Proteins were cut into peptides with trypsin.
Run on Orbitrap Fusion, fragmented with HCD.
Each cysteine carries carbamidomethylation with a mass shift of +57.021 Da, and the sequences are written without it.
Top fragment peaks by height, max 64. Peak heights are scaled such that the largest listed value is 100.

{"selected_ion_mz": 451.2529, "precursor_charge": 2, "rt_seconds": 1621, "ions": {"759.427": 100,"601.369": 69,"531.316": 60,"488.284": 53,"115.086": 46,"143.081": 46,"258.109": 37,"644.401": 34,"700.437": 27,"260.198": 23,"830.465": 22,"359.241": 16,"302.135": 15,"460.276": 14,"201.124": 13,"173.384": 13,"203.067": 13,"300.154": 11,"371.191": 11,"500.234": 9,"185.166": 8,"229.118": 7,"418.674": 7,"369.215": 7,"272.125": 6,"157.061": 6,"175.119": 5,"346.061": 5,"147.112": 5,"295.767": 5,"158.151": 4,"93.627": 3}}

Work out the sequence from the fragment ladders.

The neutral mass calculated from the precursor m/z 451.2529 and charge 2+ is 900.491 Da.

y ladder from the C-terminus, baseline water + proton = 19.018:
y1 147.112: +128.094 = K
y2 260.198: +113.086 = L/I
y4 460.276: +200.078 = a gap, perhaps A + E
y5 531.316: +71.040 = A
y6 644.401: +113.085 = L/I
y7 759.427: +115.026 = D
y8 830.465: +71.038 = A
Remaining mass between the last y ion and MH+: 71.03 = A

Series: b; read from: N-terminus; start: a proton (1.007):
b2 143.081: +142.074 = possibly A + A
b3 258.109: +115.028 = D
b4 371.191: +113.082 = L/I

These steps get as far as AADLA[gap 200.078]LK, leaving the gaps open. Any L could be I.

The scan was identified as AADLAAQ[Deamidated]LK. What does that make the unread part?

200.078 = AQ[Deamidated] (calculated 200.080)
Total: 900.492 Da calculated, 900.491 Da from the precursor.

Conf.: very strong
Interpreted peaks:
115.086  a2
143.081  b2
147.112  y1
201.124  internal DL-CO
229.118  internal DL
258.109  b3
260.198  y2
272.125  internal AAQ[Deamidated]
300.154  internal ADL
371.191  b4
460.276  y4
531.316  y5
644.401  y6
759.427  y7
830.465  y8